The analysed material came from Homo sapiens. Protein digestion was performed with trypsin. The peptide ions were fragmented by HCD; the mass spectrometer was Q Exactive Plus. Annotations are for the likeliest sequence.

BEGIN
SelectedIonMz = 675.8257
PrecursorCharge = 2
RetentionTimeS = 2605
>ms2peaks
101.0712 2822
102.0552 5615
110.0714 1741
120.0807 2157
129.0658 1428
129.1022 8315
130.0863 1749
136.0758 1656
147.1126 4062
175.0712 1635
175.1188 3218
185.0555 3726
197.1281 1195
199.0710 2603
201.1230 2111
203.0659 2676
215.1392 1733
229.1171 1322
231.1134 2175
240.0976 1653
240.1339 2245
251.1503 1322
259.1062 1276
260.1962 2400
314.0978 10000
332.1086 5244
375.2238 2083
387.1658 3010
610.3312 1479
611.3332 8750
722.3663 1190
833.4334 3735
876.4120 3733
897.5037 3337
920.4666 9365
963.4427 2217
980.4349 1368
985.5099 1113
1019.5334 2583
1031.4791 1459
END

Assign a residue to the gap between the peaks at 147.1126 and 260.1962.
The interval measures 113.0836 and matches leucine or isoleucine (L/I), residue mass 113.0841.

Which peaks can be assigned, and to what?
147.1126: y1, 260.1962: y2, 375.2238: y3, 833.4334: y8, 920.4666: y9, 1019.5334: y10, 203.0659: b2, 332.1086: b3, 129.1022: y1-H2O, 130.0863: y1-NH3, 185.0555: b2-H2O, 314.0978: b3-H2O, 175.0712: a2, 201.1230: int SL, 229.1171: int EV, 102.0552: imm. E

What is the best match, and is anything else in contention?
DSEVSGSNSLDLK, firm

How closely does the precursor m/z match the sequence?
The calculated m/z equals 675.8228; accordingly, the error equals +4.3 ppm.